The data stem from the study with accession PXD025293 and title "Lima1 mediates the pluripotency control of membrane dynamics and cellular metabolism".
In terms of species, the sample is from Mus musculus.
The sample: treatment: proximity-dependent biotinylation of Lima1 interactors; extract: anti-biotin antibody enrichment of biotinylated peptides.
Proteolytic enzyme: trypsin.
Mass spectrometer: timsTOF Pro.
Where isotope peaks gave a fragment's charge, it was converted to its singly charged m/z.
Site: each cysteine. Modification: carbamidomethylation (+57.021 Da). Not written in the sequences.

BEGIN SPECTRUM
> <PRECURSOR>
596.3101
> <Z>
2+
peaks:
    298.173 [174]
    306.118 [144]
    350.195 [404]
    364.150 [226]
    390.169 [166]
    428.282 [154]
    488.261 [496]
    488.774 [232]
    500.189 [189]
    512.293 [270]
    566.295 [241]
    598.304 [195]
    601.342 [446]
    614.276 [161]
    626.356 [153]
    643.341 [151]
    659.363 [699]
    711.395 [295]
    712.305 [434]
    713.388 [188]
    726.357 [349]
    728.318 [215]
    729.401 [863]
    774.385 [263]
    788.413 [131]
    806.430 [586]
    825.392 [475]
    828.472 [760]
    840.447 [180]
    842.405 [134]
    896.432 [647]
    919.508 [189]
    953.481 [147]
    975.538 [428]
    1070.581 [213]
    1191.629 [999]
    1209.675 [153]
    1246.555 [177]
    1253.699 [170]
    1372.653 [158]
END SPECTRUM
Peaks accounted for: 488.261 -> y4, 601.342 -> y5 +L, 729.401 -> y6 +Q, 828.472 -> y7 +V, 975.538 -> y8 +F, 364.150 -> b3 +SEF
Putative peptide: SEFVQLHFGK (confident)
Modifications: none; Elemental formula: C56H82N14O15; Theoretical neutral mass: 1190.6084 Da; Mass error: -2.3 ppm; Share of listed intensity explained: 25%; Cleavages seen: 5 of 9; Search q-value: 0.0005; Protein match: Electrogenic aspartate/glutamate antiporter SLC25A13, mitochondrial (Slc25a13, Q9QXX4); Organism: Mus musculus; Measured neutral mass: 1190.606 Da; Order taken from the database: S1-E2, H7-K10